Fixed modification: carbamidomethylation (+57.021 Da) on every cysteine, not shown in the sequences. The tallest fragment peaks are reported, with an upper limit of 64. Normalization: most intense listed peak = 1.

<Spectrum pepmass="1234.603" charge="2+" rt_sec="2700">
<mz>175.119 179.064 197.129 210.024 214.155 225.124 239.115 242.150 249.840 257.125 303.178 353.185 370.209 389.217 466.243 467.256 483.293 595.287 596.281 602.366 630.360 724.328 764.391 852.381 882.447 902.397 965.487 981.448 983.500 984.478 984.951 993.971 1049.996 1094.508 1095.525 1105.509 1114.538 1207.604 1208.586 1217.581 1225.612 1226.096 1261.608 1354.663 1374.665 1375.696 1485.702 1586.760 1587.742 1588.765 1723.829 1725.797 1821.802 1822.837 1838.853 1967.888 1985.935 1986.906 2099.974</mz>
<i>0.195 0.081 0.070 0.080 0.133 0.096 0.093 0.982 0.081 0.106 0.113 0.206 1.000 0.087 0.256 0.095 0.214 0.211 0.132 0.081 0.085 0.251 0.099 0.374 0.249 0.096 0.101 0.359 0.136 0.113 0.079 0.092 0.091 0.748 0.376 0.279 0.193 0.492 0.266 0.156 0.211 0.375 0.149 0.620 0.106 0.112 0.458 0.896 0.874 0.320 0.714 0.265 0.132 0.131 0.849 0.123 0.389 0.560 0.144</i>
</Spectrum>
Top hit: LQQLFN(+0.98)HTMFILEQEEYQR - high, 99%
Modified residues: deamidation on N6
Chemical formula: C111H166N28O34S
Explained intensity: 73%
Backbone bonds with an ion: 16 of 18
Stretches of unproven order: L1-Q2, L12-E13
Annotated peaks: y(1) (175.119), y(2) (303.178), y(3) (466.243), y(4) (595.287), y(5) (724.328), y(6) (852.381), y(8) (1094.508), y(9) (1207.604), y(10) (1354.663), y(11) (1485.702), y(12) (1586.760), y(13) (1723.829), y(14) (1838.853), y(15) (1985.935), y(16) 2+ (1049.996), b(2) (242.150), b(3) (370.209), b(4) (483.293), b(5) (630.360), b(7) (882.447), b(8) (983.500), b(9) (1114.538), b(10) (1261.608), b(11) (1374.665), y(14)-NH3 (1821.802), y(15)-H2O (1967.888), y(15)-NH3 2+ (984.951), y(17)-NH3 2+ (1105.509), b(2)-NH3 (225.124), b(3)-NH3 (353.185), b(8)-H2O (965.487), a(2) (214.155), a(5) (602.366), precursor-H2O 2+ (1225.612), precursor-NH3 2+ (1226.096), internal-HT (239.115), internal-QQ (257.125), internal-QLF (389.217)

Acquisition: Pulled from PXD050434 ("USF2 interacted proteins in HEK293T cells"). Taxonomy: Homo sapiens. The digestion used trypsin. Spectra were recorded on Orbitrap Exploris 240 using HCD fragmentation.